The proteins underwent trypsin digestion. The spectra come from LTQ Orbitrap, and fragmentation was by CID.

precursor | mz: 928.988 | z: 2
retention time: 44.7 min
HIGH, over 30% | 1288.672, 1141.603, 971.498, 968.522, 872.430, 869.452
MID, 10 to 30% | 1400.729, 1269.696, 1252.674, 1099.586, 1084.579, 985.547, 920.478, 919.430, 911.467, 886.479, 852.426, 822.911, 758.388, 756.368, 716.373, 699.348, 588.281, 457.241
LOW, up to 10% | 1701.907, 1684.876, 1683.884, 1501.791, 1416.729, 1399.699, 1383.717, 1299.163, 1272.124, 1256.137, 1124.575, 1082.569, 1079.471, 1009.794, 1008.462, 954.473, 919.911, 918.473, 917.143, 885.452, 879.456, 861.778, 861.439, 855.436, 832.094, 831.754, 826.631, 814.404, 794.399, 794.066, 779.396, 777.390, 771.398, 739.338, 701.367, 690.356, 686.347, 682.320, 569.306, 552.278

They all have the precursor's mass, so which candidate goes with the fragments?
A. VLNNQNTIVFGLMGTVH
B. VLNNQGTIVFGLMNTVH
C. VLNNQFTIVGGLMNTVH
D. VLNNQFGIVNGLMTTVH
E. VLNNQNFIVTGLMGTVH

Option D. Compare the matched b and y ions: 8 for A, 7 for B, 9 for C, 21 for D and 7 for E.

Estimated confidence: 0.99
Assignments: 457.241 [y4], 588.281 [y5], 701.367 [y6], 758.388 [y7], 872.430 [y8], 971.498 [y9], 1084.579 [y10], 1141.603 [y11], 1288.672 [y12], 1416.729 [y13], 822.911 [y15++], 879.456 [y16++], 569.306 [b5], 716.373 [b6], 886.479 [b8], 985.547 [b9], 1099.586 [b10], 1269.696 [b12], 1400.729 [b13], 1501.791 [b14], 1701.907 [b16], 954.473 [y9-NH3], 1124.575 [y11-NH3], 1399.699 [y13-NH3], 814.404 [y15-NH3++], 552.278 [b5-NH3], 699.348 [b6-NH3], 756.368 [b7-NH3], 869.452 [b8-NH3], 968.522 [b9-NH3], 1082.569 [b10-NH3], 1252.674 [b12-NH3], 1383.717 [b13-NH3], 1683.884 [b16-H2O], 1684.876 [b16-NH3], 920.478 [p-NH3++]